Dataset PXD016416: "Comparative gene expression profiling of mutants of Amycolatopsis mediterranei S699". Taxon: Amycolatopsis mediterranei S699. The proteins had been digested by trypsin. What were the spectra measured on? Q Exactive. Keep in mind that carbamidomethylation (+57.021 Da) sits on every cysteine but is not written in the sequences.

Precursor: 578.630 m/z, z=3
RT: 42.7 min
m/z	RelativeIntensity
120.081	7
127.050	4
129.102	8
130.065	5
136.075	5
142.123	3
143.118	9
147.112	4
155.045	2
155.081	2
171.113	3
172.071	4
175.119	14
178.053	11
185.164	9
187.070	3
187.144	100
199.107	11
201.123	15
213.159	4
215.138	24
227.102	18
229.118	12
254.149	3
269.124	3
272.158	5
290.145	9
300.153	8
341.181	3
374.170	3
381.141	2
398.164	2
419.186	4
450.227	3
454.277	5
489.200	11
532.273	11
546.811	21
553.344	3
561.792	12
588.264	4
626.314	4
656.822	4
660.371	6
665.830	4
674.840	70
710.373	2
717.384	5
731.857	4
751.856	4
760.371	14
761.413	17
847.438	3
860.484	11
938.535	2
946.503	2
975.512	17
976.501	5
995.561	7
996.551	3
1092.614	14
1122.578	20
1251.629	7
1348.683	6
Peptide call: TLGNPEFDVTKLEDR (99%)
Calculated mass: 1732.8632 Da
Share of listed intensity explained: 74%
Taxon: Amycolatopsis mediterranei
Measured neutral mass: 1732.868 Da
Fragment matches: a2 (187.144), y11^2 (674.840), b2 (215.138), y9 (1122.578), int(PE) (227.102), y6 (761.413), y8 (975.512), int(VT) (201.123), y1 (175.119), y13^2 (760.371), y9^2 (561.792), int(PEFD) (489.200), int(PE-CO) (199.107), y4 (532.273), y7 (860.484), y2 (290.145), int(LG-CO) (143.118), Imm-F (120.081), y10 (1251.629), y11 (1348.683), y5 (660.371), b3 (272.158), int(GN) (172.071), y3 (419.186), y11-H2O^2 (665.830), y12^2 (731.857), int(PEFDV) (588.264), y13-NH3^2 (751.856), y10^2 (626.314), int(PEF) (374.170), b3-H2O (254.149), int(LG) (171.113), int(GNP) (269.124), int(GNPE) (398.164)